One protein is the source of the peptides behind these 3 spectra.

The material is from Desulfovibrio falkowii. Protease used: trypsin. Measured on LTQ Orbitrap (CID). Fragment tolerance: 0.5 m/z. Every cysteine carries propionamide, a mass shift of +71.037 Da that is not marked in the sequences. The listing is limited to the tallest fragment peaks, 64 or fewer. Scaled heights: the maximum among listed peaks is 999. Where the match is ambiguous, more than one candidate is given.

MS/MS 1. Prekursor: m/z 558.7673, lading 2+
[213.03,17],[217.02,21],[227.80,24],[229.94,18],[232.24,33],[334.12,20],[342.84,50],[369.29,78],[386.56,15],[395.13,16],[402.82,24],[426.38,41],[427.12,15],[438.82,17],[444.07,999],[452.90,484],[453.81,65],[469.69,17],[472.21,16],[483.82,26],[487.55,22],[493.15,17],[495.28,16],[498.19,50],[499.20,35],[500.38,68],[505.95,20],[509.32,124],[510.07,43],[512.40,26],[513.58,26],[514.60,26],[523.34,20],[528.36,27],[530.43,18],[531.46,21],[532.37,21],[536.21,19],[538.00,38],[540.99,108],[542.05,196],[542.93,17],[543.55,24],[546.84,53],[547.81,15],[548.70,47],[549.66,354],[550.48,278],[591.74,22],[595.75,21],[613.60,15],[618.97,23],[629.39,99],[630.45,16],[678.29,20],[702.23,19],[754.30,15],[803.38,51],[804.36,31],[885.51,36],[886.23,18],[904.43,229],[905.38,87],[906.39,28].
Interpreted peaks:
232.24 y2
369.29 y3
629.39 y5
803.38 y6
904.43 y7
452.90 y7^2
509.32 y8^2
885.51 b7
549.66 precursor-H2O^2
630.45 y5 isotope
804.36 y6 isotope
905.38 y7 isotope
Call: VLTCMEHGR
Estimated confidence: almost certain

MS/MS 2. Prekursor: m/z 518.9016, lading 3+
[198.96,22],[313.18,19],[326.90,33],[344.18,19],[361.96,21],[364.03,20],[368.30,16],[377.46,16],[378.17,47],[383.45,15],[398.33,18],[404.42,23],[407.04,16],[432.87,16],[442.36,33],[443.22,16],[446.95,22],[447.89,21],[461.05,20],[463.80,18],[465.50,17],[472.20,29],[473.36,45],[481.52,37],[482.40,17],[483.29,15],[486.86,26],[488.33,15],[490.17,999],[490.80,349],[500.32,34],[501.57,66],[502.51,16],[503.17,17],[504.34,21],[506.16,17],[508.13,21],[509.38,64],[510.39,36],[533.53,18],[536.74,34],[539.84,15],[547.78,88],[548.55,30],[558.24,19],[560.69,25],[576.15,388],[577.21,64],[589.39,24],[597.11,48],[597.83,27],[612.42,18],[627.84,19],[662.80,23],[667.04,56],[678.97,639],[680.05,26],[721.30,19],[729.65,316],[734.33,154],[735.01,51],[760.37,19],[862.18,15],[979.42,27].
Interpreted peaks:
378.17 y3
979.42 y8
490.17 y8^2
547.78 y9^2
678.97 y11^2
729.65 y12^2
198.96 b2
461.05 b4
576.15 b5
589.39 b10^2
577.21 b5 isotope
Call: PTYVDPSKCDGCK
Estimated confidence: almost certain

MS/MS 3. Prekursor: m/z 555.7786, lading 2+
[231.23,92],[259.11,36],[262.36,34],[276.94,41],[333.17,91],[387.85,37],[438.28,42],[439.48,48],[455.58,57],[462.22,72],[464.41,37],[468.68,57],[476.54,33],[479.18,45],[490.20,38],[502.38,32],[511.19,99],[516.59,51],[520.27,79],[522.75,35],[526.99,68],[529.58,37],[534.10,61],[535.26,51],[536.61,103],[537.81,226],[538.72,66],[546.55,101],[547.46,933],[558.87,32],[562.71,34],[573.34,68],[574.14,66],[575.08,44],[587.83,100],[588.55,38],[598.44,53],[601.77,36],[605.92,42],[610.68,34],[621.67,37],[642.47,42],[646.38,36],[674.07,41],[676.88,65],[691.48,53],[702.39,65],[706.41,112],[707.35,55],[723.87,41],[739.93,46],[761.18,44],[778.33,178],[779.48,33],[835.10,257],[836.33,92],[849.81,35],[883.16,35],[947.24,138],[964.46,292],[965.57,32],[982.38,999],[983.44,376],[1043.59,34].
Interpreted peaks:
333.17 y3
462.22 y4
706.41 y6
835.10 y7
982.38 y8
778.33 b6
964.46 b8
259.11 b2-NH3
947.24 b8-NH3
546.55 precursor-H2O^2
707.35 y6 isotope
779.48 b6 isotope
983.44 y8 isotope
Call: KFEMLEADK
Estimated confidence: almost certain

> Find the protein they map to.
Adenylyl-sulfate reductase subunit beta (aprB, A0ABQ0E4E0).

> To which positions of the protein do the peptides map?
PTYVDPSKCDGCK (2-14), KFEMLEADK (145-153), VLTCMEHGR (154-162).

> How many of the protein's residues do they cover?
Coverage 19% (31/162 residues).